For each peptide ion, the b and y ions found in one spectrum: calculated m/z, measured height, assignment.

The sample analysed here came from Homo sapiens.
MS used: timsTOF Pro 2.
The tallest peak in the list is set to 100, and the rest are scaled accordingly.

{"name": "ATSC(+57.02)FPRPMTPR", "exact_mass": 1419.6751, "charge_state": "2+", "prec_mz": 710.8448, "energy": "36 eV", "peak_list": [
  {"mz": 260.124, "intensity": 70, "ann": "b(3)"},
  {"mz": 272.172, "intensity": 100, "ann": "y(2)"},
  {"mz": 373.219, "intensity": 58, "ann": "y(3)"},
  {"mz": 420.155, "intensity": 64, "ann": "b(4)"},
  {"mz": 601.313, "intensity": 35, "ann": "y(5)"},
  {"mz": 820.377, "intensity": 44, "ann": "b(7)"},
  {"mz": 854.466, "intensity": 65, "ann": "y(7)"},
  {"mz": 1048.470, "intensity": 67, "ann": "b(9)"},
  {"mz": 1149.518, "intensity": 17, "ann": "b(10)"},
  {"mz": 1246.571, "intensity": 83, "ann": "b(11)"},
  {"mz": 1248.598, "intensity": 15, "ann": "y(10)"}
]}

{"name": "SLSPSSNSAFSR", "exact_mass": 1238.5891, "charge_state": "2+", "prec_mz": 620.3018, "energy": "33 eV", "peak_list": [
  {"mz": 288.155, "intensity": 44, "ann": "b(3)"},
  {"mz": 480.257, "intensity": 40, "ann": "y(4)"},
  {"mz": 559.272, "intensity": 86, "ann": "b(6)"},
  {"mz": 567.289, "intensity": 30, "ann": "y(5)"},
  {"mz": 681.331, "intensity": 47, "ann": "y(6)"},
  {"mz": 768.363, "intensity": 59, "ann": "y(7)"},
  {"mz": 855.396, "intensity": 69, "ann": "y(8)"},
  {"mz": 952.448, "intensity": 100, "ann": "y(9)"},
  {"mz": 1039.480, "intensity": 20, "ann": "y(10)"}
]}

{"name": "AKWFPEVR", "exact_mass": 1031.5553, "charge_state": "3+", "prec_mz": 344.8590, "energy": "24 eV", "peak_list": [
  {"mz": 274.187, "intensity": 54, "ann": "y(2)"},
  {"mz": 386.219, "intensity": 96, "ann": "b(3)"},
  {"mz": 403.230, "intensity": 38, "ann": "y(3)"},
  {"mz": 417.219, "intensity": 79, "ann": "y(6) 2+"},
  {"mz": 500.283, "intensity": 67, "ann": "y(4)"},
  {"mz": 533.287, "intensity": 42, "ann": "b(4)"},
  {"mz": 630.340, "intensity": 100, "ann": "b(5)"},
  {"mz": 647.351, "intensity": 54, "ann": "y(5)"}
]}

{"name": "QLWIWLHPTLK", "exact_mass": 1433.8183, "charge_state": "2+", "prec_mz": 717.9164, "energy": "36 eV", "peak_list": [
  {"mz": 260.197, "intensity": 94, "ann": "y(2)"},
  {"mz": 428.229, "intensity": 90, "ann": "b(3)"},
  {"mz": 458.297, "intensity": 96, "ann": "y(4)"},
  {"mz": 541.313, "intensity": 98, "ann": "b(4)"},
  {"mz": 595.356, "intensity": 20, "ann": "y(5)"},
  {"mz": 708.440, "intensity": 100, "ann": "y(6)"},
  {"mz": 894.520, "intensity": 47, "ann": "y(7)"},
  {"mz": 1007.604, "intensity": 88, "ann": "y(8)"},
  {"mz": 1193.683, "intensity": 22, "ann": "y(9)"},
  {"mz": 1306.767, "intensity": 20, "ann": "y(10)"}
]}

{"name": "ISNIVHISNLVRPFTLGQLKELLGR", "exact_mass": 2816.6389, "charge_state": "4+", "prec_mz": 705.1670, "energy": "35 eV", "peak_list": [
  {"mz": 315.166, "intensity": 44, "ann": "b(3)"},
  {"mz": 345.224, "intensity": 38, "ann": "y(3)"},
  {"mz": 358.227, "intensity": 27, "ann": "y(6) 2+"},
  {"mz": 428.250, "intensity": 34, "ann": "b(4)"},
  {"mz": 458.309, "intensity": 39, "ann": "y(4)"},
  {"mz": 507.309, "intensity": 29, "ann": "y(9) 2+"},
  {"mz": 527.319, "intensity": 35, "ann": "b(5)"},
  {"mz": 587.351, "intensity": 100, "ann": "y(5)"},
  {"mz": 614.375, "intensity": 28, "ann": "y(11) 2+"},
  {"mz": 664.378, "intensity": 22, "ann": "b(6)"},
  {"mz": 673.899, "intensity": 17, "ann": "b(12) 2+"},
  {"mz": 715.446, "intensity": 75, "ann": "y(6)"},
  {"mz": 736.435, "intensity": 35, "ann": "y(13) 2+"},
  {"mz": 795.959, "intensity": 21, "ann": "b(14) 2+"},
  {"mz": 828.530, "intensity": 29, "ann": "y(7)"},
  {"mz": 846.483, "intensity": 14, "ann": "b(15) 2+"},
  {"mz": 864.020, "intensity": 29, "ann": "y(15) 2+"},
  {"mz": 864.494, "intensity": 26, "ann": "b(8)"},
  {"mz": 931.536, "intensity": 31, "ann": "b(17) 2+"},
  {"mz": 977.583, "intensity": 14, "ann": "y(17) 2+"},
  {"mz": 978.537, "intensity": 6, "ann": "b(9)"},
  {"mz": 995.565, "intensity": 5, "ann": "b(18) 2+"},
  {"mz": 1013.610, "intensity": 11, "ann": "y(9)"},
  {"mz": 1021.099, "intensity": 39, "ann": "y(18) 2+"},
  {"mz": 1052.107, "intensity": 29, "ann": "b(19) 2+"},
  {"mz": 1077.641, "intensity": 32, "ann": "y(19) 2+"},
  {"mz": 1091.621, "intensity": 5, "ann": "b(10)"},
  {"mz": 1126.694, "intensity": 12, "ann": "y(10)"},
  {"mz": 1146.171, "intensity": 19, "ann": "y(20) 2+"},
  {"mz": 1180.676, "intensity": 24, "ann": "b(21) 2+"},
  {"mz": 1252.247, "intensity": 13, "ann": "y(22) 2+"}
]}

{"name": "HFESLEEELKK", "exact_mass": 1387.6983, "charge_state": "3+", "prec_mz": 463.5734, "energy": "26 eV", "peak_list": [
  {"mz": 275.208, "intensity": 16, "ann": "y(2)"},
  {"mz": 285.135, "intensity": 63, "ann": "b(2)"},
  {"mz": 372.172, "intensity": 17, "ann": "b(6) 2+"},
  {"mz": 414.177, "intensity": 100, "ann": "b(3)"},
  {"mz": 501.209, "intensity": 92, "ann": "b(4)"},
  {"mz": 501.214, "intensity": 55, "ann": "b(8) 2+"},
  {"mz": 517.334, "intensity": 15, "ann": "y(4)"},
  {"mz": 552.793, "intensity": 79, "ann": "y(9) 2+"},
  {"mz": 614.293, "intensity": 29, "ann": "b(5)"},
  {"mz": 646.377, "intensity": 15, "ann": "y(5)"},
  {"mz": 743.336, "intensity": 32, "ann": "b(6)"},
  {"mz": 775.420, "intensity": 57, "ann": "y(6)"},
  {"mz": 1001.421, "intensity": 31, "ann": "b(8)"}
]}

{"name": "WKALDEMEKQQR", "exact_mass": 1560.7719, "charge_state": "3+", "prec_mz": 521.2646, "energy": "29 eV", "peak_list": [
  {"mz": 303.178, "intensity": 63, "ann": "y(2)"},
  {"mz": 386.219, "intensity": 15, "ann": "b(3)"},
  {"mz": 431.236, "intensity": 43, "ann": "y(3)"},
  {"mz": 474.732, "intensity": 60, "ann": "y(7) 2+"},
  {"mz": 532.245, "intensity": 100, "ann": "y(8) 2+"},
  {"mz": 559.331, "intensity": 17, "ann": "y(4)"},
  {"mz": 588.788, "intensity": 74, "ann": "y(9) 2+"},
  {"mz": 624.306, "intensity": 18, "ann": "y(10) 2+"},
  {"mz": 630.308, "intensity": 15, "ann": "b(10) 2+"},
  {"mz": 688.354, "intensity": 58, "ann": "y(11) 2+"},
  {"mz": 688.374, "intensity": 32, "ann": "y(5)"},
  {"mz": 743.372, "intensity": 20, "ann": "b(6)"},
  {"mz": 819.414, "intensity": 38, "ann": "y(6)"},
  {"mz": 948.457, "intensity": 17, "ann": "y(7)"},
  {"mz": 1063.484, "intensity": 32, "ann": "y(8)"},
  {"mz": 1176.568, "intensity": 60, "ann": "y(9)"}
]}

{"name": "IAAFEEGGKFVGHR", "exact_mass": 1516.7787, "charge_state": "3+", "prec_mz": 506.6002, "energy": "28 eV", "peak_list": [
  {"mz": 468.268, "intensity": 100, "ann": "y(4)"},
  {"mz": 558.283, "intensity": 68, "ann": "y(10) 2+"},
  {"mz": 667.336, "intensity": 68, "ann": "y(12) 2+"},
  {"mz": 857.474, "intensity": 25, "ann": "y(8)"},
  {"mz": 986.517, "intensity": 19, "ann": "y(9)"},
  {"mz": 1115.559, "intensity": 19, "ann": "y(10)"},
  {"mz": 1262.628, "intensity": 43, "ann": "y(11)"}
]}

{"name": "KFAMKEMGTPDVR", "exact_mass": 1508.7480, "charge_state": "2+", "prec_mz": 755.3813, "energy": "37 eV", "peak_list": [
  {"mz": 274.187, "intensity": 100, "ann": "y(2)"},
  {"mz": 347.208, "intensity": 26, "ann": "b(3)"},
  {"mz": 389.214, "intensity": 49, "ann": "y(3)"},
  {"mz": 478.248, "intensity": 10, "ann": "b(4)"},
  {"mz": 486.267, "intensity": 12, "ann": "y(4)"},
  {"mz": 587.315, "intensity": 68, "ann": "y(5)"},
  {"mz": 606.343, "intensity": 76, "ann": "b(5)"},
  {"mz": 644.336, "intensity": 24, "ann": "y(6)"},
  {"mz": 735.386, "intensity": 22, "ann": "b(6)"},
  {"mz": 775.377, "intensity": 25, "ann": "y(7)"},
  {"mz": 866.426, "intensity": 10, "ann": "b(7)"},
  {"mz": 904.419, "intensity": 44, "ann": "y(8)"},
  {"mz": 923.448, "intensity": 50, "ann": "b(8)"},
  {"mz": 1024.495, "intensity": 11, "ann": "b(9)"},
  {"mz": 1032.514, "intensity": 21, "ann": "y(9)"},
  {"mz": 1163.555, "intensity": 25, "ann": "y(10)"},
  {"mz": 1234.592, "intensity": 46, "ann": "y(11)"},
  {"mz": 1236.575, "intensity": 37, "ann": "b(11)"}
]}

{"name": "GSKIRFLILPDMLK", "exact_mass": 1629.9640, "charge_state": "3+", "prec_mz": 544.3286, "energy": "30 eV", "peak_list": [
  {"mz": 260.197, "intensity": 61, "ann": "y(2)"},
  {"mz": 302.162, "intensity": 88, "ann": "y(5) 2+"},
  {"mz": 345.208, "intensity": 75, "ann": "b(6) 2+"},
  {"mz": 386.240, "intensity": 100, "ann": "b(4)"},
  {"mz": 391.237, "intensity": 64, "ann": "y(3)"},
  {"mz": 458.292, "intensity": 89, "ann": "b(8) 2+"},
  {"mz": 506.264, "intensity": 35, "ann": "y(4)"},
  {"mz": 514.834, "intensity": 90, "ann": "b(9) 2+"},
  {"mz": 542.341, "intensity": 61, "ann": "b(5)"},
  {"mz": 603.317, "intensity": 61, "ann": "y(5)"},
  {"mz": 620.874, "intensity": 58, "ann": "b(11) 2+"},
  {"mz": 679.915, "intensity": 60, "ann": "y(11) 2+"},
  {"mz": 716.401, "intensity": 28, "ann": "y(6)"},
  {"mz": 743.963, "intensity": 31, "ann": "y(12) 2+"},
  {"mz": 802.493, "intensity": 51, "ann": "b(7)"},
  {"mz": 829.485, "intensity": 14, "ann": "y(7)"},
  {"mz": 915.577, "intensity": 62, "ann": "b(8)"},
  {"mz": 1028.661, "intensity": 47, "ann": "b(9)"},
  {"mz": 1240.741, "intensity": 58, "ann": "b(11)"}
]}

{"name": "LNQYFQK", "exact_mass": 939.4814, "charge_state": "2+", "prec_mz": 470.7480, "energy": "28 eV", "peak_list": [
  {"mz": 228.134, "intensity": 79, "ann": "b(2)"},
  {"mz": 275.171, "intensity": 45, "ann": "y(2)"},
  {"mz": 356.193, "intensity": 84, "ann": "b(3)"},
  {"mz": 422.240, "intensity": 100, "ann": "y(3)"},
  {"mz": 585.303, "intensity": 71, "ann": "y(4)"},
  {"mz": 713.362, "intensity": 45, "ann": "y(5)"},
  {"mz": 827.405, "intensity": 93, "ann": "y(6)"}
]}